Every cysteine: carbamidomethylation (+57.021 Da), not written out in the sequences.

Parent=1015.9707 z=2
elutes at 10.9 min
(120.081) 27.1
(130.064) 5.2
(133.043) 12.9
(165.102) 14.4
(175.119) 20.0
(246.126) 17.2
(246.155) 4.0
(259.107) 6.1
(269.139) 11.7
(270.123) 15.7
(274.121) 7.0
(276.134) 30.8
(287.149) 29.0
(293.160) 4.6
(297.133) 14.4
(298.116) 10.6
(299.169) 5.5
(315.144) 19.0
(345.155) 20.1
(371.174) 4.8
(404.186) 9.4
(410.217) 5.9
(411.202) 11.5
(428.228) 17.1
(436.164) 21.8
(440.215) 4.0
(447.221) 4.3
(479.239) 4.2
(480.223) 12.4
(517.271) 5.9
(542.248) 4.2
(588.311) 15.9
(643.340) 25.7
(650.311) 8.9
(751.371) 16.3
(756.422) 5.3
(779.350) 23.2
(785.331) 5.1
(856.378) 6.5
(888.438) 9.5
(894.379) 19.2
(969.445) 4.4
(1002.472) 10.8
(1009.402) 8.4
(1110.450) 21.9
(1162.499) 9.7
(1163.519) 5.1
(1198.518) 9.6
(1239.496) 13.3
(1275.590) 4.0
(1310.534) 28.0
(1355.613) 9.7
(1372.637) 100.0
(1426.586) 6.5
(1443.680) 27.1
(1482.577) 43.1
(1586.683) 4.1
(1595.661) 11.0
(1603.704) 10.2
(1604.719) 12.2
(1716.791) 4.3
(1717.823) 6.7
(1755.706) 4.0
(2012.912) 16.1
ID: QWLCAPLCNHYAINDR
Certainty: very high
Elemental formula: C88H131N27O25S2
Precursor mass error: +0.9 ppm
Share of listed intensity explained: 48%
Backbone bonds with an ion: 13 of 15
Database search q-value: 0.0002
Observed mass: 2029.927 Da
Fragment annotation: y1 175.119; y3 404.186; y4 517.271; y5 588.311; y6 751.371; y7 888.438; y8 1002.472; y9 1162.499; y10 1275.590; y11 1372.637; y12 1443.680; y13 1603.704; y14 1716.791; b2 315.144; b3 428.228; y11-NH3 1355.613; y13-NH3 1586.683; b2-H2O 297.133; b2-NH3 298.116; b3-H2O 410.217; b3-NH3 411.202; a2 287.149; int(LC-CO) 246.126; int(LC) 274.121; int(AIN) 299.169; int(PLC) 371.174; imm C(cam) 133.043; y13 M+1 1604.719

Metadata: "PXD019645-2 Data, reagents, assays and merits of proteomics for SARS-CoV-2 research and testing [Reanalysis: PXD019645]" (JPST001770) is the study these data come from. The peptides result from digestion with trypsin. Note that the instrument was Orbitrap Fusion Lumos.